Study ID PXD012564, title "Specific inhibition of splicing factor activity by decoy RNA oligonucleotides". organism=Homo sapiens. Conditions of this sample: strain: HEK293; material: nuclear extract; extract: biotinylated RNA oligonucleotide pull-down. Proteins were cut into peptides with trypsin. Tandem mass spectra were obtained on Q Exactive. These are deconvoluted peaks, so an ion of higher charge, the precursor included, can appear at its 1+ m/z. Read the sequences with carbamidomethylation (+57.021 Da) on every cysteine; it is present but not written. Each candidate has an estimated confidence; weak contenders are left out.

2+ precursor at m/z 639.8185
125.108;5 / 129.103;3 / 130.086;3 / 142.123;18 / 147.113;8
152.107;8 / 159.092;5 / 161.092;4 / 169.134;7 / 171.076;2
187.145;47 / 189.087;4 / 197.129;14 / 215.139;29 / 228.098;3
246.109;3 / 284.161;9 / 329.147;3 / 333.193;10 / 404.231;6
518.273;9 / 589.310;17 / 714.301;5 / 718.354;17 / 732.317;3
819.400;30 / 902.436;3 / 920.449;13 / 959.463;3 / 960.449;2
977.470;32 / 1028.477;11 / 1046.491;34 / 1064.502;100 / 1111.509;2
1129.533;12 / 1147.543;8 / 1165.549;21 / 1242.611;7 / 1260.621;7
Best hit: LTSGTTEANAWK
Estimated probability: 0.99
Precursor error: -2.1 ppm | Matched intensity: 84% | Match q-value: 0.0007
Annotated peaks: 147.113 is y1 | 333.193 is y2 | 404.231 is y3 | 518.273 is y4 | 589.310 is y5 | 718.354 is y6 | 819.400 is y7 | 920.449 is y8 | 977.470 is y9 | 1064.502 is y10 | 1165.549 is y11 | 215.139 is b2 | 129.103 is y1-H2O | 130.086 is y1-NH3 | 902.436 is y8-H2O | 959.463 is y9-H2O | 960.449 is y9-NH3 | 1046.491 is y10-H2O | 1147.543 is y11-H2O | 197.129 is b2-H2O | 284.161 is b3-H2O | 187.145 is a2 | 161.092 is TS-CO internal | 171.076 is TS-H2O internal | 189.087 is TS internal | 228.098 is TSG-H2O internal | 246.109 is TSG internal | 159.092 is Imm-W